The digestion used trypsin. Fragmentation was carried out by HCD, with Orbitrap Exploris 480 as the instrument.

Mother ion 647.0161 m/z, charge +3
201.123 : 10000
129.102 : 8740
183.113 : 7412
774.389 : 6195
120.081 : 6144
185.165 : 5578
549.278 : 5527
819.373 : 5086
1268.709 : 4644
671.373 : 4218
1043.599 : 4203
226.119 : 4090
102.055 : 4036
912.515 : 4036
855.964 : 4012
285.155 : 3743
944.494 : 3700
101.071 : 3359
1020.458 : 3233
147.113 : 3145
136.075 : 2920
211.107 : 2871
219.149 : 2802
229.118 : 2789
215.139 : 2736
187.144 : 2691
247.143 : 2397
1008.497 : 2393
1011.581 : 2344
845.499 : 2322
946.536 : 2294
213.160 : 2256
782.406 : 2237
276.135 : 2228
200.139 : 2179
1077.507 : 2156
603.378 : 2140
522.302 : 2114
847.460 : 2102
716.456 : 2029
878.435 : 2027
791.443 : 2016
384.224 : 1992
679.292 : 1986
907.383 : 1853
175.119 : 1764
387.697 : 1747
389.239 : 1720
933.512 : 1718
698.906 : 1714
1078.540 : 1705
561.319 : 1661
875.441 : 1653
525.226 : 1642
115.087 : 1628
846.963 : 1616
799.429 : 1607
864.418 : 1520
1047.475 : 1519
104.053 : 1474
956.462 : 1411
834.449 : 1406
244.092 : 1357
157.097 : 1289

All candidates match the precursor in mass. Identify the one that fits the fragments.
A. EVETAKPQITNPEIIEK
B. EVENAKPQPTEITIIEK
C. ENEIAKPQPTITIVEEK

Which one? B, EVENAKPQPTEITIIEK. The counts of b and y ions that match are 5 for A, 12 for B and 3 for C.

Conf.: near certain, 99%
Labelled peaks:
147.113 y1
389.239 y3
716.456 y6
845.499 y7
946.536 y8
1043.599 y9
522.302 y9^2
1268.709 y11
698.906 y12^2
791.443 y14^2
855.964 y15^2
229.118 b2
129.102 y1-H2O
846.963 y15-H2O^2
847.460 y15-NH3^2
211.107 b2-H2O
525.226 b5-H2O
878.435 b8-H2O
102.055 a1
201.123 a2
101.071 Q immonium
Further peaks fit a co-eluting peptide: VIEIQHNVMTPQPYNR (3+), giving y1 175.119, b2 213.160, y4 549.278, y6 774.389, b7 834.449, y7 875.441, b8 933.512